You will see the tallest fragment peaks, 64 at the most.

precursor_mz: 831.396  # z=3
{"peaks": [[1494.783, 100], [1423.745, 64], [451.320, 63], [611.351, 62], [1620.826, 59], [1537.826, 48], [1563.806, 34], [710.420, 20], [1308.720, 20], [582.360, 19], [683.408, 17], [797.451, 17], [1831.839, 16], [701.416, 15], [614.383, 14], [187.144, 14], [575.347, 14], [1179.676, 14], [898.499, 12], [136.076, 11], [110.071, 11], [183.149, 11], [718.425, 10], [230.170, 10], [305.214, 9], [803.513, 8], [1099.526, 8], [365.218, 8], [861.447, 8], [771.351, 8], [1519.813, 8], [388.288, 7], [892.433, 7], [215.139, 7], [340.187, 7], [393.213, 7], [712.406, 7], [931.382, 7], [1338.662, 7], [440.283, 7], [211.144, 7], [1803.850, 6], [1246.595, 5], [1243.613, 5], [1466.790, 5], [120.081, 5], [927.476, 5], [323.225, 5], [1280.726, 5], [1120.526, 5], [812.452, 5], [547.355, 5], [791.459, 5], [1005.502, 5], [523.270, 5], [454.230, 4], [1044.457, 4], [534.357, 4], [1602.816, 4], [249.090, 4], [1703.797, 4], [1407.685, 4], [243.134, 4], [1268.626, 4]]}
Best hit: QPAIMPGQSYGLEDGSC[+57.0215]SYK[+304.2071]
Certainty: probable, 90%
Modifications: carbamidomethylation on C17 and a TMTpro tag on K20
Matched intensity: 19%
Cleavages seen: 7 of 19
Order taken from the database: Q1-L12, G15-S16
Marked peaks:
mz,ion
136.076,imm(Y)
305.214,tag ion
393.213,b4-NH3
451.320,y1
523.270,b5-H2O
614.383,y2
683.408,y3-H2O
701.416,y3
861.447,y4
892.433,b9-H2O
1005.502,y6
1120.526,y7
1243.613,b12
1246.595,prec++

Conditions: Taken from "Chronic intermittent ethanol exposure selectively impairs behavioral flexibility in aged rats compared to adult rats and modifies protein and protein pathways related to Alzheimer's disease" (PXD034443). Species: Rattus norvegicus. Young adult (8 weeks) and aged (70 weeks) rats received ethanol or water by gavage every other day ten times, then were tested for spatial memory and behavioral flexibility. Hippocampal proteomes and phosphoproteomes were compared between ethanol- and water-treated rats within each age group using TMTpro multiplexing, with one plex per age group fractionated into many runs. Sample details: material: hippocampus; time: young adult (8 weeks old at start); tmt mix: ethanol gavage and water gavage rats; fraction: 16. Protein cleavage by trypsin. The experiment used Q Exactive HF as its mass spectrometer.